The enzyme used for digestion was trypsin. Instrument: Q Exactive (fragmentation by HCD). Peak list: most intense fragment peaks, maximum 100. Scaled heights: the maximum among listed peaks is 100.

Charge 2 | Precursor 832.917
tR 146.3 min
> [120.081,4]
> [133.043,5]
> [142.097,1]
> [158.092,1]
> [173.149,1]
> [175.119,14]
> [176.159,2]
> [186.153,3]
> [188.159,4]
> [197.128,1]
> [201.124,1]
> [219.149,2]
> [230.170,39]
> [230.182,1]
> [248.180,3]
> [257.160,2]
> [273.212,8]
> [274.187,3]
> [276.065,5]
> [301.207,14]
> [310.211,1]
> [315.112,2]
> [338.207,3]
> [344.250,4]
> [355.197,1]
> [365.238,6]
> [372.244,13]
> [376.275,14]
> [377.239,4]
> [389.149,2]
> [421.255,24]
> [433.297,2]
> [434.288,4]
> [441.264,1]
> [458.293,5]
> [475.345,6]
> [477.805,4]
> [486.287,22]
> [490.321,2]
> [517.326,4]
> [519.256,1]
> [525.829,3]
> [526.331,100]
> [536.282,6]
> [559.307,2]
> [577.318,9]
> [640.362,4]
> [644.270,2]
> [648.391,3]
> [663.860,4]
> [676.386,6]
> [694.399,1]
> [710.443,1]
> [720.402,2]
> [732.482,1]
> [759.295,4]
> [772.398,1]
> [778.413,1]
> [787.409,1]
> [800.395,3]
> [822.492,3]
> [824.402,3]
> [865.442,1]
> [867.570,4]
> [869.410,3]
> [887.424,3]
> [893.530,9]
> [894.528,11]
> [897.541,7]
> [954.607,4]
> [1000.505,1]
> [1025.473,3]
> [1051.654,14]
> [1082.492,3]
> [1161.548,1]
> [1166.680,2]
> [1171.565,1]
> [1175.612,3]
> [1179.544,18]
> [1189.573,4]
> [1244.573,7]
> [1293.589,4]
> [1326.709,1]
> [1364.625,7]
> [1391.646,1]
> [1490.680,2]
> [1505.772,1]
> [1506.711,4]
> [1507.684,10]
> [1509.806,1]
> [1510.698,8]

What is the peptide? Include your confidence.
[TMT6plex]-AANPGC[Carbamidomethyl]SLEDFVR - 99%

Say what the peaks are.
[(230.17, "intact tag"), (421.26, "y_3"), (486.29, "b_3"), (1179.54, "y_10"), (175.12, "y_1"), (301.21, "b_1"), (372.24, "b_2"), (273.21, "a_1"), (1244.57, "b_10"), (1364.63, "y_12"), (536.28, "y_4"), (458.29, "a_3"), (133.04, "immonium C(cam)"), (344.25, "a_2"), (1293.59, "y_11"), (640.36, "b_5"), (120.08, "immonium F"), (274.19, "y_2"), (824.40, "p-NH3++"), (887.42, "b_7"), (800.40, "b_6"), (1082.49, "y_9"), (869.41, "b_7-H2O"), (1025.47, "y_8"), (644.27, "internal-PGC[Carbamidomethyl]SLE"), (257.16, "y_2-NH3"), (315.11, "internal-PGC[Carbamidomethyl]"), (778.41, "y_6"), (158.09, "y_1-NH3"), (1000.51, "b_8"), (519.26, "y_4-NH3"), (772.40, "a_6"), (865.44, "y_7"), (1391.65, "b_11")]

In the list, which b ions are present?
b1, b2, b3, b5, b6, b7, b8, b10 and b11.

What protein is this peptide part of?
Rab3 GTPase-activating protein catalytic subunit (RAB3GAP1, Q15042), residues 688 to 700.

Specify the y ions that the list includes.
y1, y2, y3, y4, y6, y7, y8, y9, y10, y11 and y12.

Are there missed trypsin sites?
It has none.